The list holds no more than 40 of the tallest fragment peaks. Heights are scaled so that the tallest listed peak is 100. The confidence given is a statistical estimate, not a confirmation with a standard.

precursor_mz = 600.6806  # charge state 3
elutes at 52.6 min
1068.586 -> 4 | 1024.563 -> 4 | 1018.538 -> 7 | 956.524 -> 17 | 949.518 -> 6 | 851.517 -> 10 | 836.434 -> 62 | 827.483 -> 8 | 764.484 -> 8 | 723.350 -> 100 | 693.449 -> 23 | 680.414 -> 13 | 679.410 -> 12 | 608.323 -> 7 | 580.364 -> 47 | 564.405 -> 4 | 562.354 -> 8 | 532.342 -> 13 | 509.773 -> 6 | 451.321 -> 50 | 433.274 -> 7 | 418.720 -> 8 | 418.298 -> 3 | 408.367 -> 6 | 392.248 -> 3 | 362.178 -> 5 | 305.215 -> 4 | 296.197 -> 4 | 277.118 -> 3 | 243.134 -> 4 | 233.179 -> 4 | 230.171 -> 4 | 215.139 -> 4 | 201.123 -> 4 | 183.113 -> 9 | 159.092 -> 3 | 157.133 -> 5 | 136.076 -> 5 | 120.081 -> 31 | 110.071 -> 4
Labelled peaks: 183.113 (LS-H2O internal); 201.123 (LS internal); 215.139 (LQ[+0.9840]-CO internal); 243.134 (LQ[+0.9840] internal); 305.215 (whole tag); 392.248 (b(1)); 451.321 (y(1)); 562.354 (y(2)-H2O); 580.364 (y(2)); 608.323 (b(3)); 693.449 (y(3)); 723.350 (b(4)); 764.484 (y(4)); 836.434 (b(5)); 851.517 (y(5)); 949.518 (b(6)); 1018.538 (b(7)-H2O)
Peptide matches:
- [+304.2071]-SSEDLLSALQ[+0.9840]K[+304.2071] (confident)
PTMs: a TMTpro tag on the N-terminus, deamidation on Q10 and a TMTpro tag on K11
Backbone bonds with an ion: 9 of 10
Protein's organism: Mus musculus
Neutral mass: 1799.020 Da

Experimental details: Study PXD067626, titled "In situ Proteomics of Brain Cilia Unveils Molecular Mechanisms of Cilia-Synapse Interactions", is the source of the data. Organism: Mus musculus. Proximity biotinylation with an Arl13b-TurboID knock-in mouse was used to map the proteome of primary cilia in brain and compare it with kidney cilia. Streptavidin-enriched biotinylated proteins from TurboID and control tissues were quantified by multiplexed TMTpro proteomics after high-pH fractionation. Recorded for this sample: extract: streptavidin-enriched biotinylated proteins; fraction: fraction 6. Proteolytic enzyme: trypsin. Fragmented using HCD.